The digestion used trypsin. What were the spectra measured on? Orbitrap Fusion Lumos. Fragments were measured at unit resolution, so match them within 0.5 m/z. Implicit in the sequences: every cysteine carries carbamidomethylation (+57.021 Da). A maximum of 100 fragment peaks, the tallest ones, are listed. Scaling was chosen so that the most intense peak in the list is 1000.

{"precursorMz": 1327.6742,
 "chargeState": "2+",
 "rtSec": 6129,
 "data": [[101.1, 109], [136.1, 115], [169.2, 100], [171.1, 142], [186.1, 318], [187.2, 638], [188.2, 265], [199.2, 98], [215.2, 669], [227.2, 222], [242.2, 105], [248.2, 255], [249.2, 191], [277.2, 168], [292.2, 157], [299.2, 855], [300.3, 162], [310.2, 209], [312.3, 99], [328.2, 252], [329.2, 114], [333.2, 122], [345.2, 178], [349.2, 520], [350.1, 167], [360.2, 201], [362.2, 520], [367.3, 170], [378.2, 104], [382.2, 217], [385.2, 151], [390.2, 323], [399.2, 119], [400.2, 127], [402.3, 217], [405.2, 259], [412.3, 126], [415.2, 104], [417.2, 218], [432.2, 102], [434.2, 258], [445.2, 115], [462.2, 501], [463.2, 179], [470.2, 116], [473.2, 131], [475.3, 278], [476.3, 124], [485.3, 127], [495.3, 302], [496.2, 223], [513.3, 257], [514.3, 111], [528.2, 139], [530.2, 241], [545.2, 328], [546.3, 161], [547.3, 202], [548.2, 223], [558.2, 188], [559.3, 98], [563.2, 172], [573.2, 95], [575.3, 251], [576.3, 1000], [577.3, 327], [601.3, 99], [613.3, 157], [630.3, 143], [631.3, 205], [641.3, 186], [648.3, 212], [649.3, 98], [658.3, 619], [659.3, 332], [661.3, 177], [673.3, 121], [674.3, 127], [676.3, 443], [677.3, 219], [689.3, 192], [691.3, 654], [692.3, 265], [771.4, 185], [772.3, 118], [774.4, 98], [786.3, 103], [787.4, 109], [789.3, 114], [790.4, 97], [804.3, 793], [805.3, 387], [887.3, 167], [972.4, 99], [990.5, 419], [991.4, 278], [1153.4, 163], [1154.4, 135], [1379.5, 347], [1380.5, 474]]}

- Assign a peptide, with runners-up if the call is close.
  TILGQYIQADTAPEYWLDTLNTK (confidence 0.99)

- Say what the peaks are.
  imm Y 136.1, a2 187.2, b2 215.2, y2 248.2, b3-H2O 310.2, b3 328.2, y3-NH3 345.2, y3 362.2, b4-H2O 367.3, b4 385.2, y4 475.3, a5 485.3, b5-H2O 495.3, b5 513.3, b5 M+1 514.3, y5-H2O 558.2, y5 576.3, y5 M+1 577.3, a6 648.3, b6-H2O 658.3, b6-H2O M+1 659.3, y6-H2O 673.3, y6-NH3 674.3, b6 676.3, b6 M+1 677.3, y6 691.3, y6 M+1 692.3, b7-H2O 771.4, y7-NH3 787.4, b7 789.3, y7 804.3, y7 M+1 805.3, y8 990.5, y8 M+1 991.4, y9 1153.4, y9 M+1 1154.4, y11 1379.5

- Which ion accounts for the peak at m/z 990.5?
  m/z 990.5, ion y8, the last 8 residues (WLDTLNTK), charge 1+.